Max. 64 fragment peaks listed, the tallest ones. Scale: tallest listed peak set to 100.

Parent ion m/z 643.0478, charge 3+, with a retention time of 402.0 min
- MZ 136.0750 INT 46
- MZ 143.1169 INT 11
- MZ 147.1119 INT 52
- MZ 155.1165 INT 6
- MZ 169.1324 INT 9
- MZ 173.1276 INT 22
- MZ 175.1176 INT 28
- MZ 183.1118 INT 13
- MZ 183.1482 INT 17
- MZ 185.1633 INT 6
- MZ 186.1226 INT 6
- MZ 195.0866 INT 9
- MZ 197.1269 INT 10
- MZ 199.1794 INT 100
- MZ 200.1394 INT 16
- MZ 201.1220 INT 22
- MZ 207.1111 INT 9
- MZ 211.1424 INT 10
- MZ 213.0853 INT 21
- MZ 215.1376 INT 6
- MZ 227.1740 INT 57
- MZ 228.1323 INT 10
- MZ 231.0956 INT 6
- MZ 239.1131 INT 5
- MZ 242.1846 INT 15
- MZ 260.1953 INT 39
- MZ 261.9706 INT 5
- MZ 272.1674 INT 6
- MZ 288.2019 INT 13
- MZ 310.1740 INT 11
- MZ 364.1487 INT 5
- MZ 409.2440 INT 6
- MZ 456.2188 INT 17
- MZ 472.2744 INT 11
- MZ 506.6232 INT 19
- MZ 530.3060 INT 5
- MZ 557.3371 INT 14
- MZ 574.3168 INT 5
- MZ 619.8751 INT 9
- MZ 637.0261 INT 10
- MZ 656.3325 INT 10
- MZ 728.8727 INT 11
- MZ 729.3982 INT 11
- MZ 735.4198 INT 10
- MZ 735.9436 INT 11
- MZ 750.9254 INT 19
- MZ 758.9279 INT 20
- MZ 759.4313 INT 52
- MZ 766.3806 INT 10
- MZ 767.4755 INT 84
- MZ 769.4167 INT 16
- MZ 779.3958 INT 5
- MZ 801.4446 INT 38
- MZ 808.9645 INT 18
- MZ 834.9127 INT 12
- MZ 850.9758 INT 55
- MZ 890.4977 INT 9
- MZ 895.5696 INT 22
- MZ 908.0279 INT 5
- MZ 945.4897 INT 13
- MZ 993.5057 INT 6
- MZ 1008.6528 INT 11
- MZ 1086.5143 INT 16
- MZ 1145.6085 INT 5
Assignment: LLVTFDTELKPLPVSVR - near certain
Mods: none; Elemental formula: C90H151N21O25; Intensity explained: 39%; Order not shown by the fragments: F5-D6, T7-E8, P11-L12, P13-V16
Fragment annotation: a2 199.18; y7 767.48; b2 227.17; y15^2+ 850.98; y14^2+ 801.44; y1 175.12; y8 895.57; y13^2+ 750.93; y5 557.34; int TELK 472.27; y9 1008.65; y11^2+ 619.88; int TFD 364.15

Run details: Sampled organism(s): Trichoplax sp. H2. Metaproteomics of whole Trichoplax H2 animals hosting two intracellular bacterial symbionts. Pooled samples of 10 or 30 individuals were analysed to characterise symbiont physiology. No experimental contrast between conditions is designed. The sample: material: whole animals. Enzymatic digestion was performed using trypsin. MS2 spectra: HCD, acquired on Q Exactive.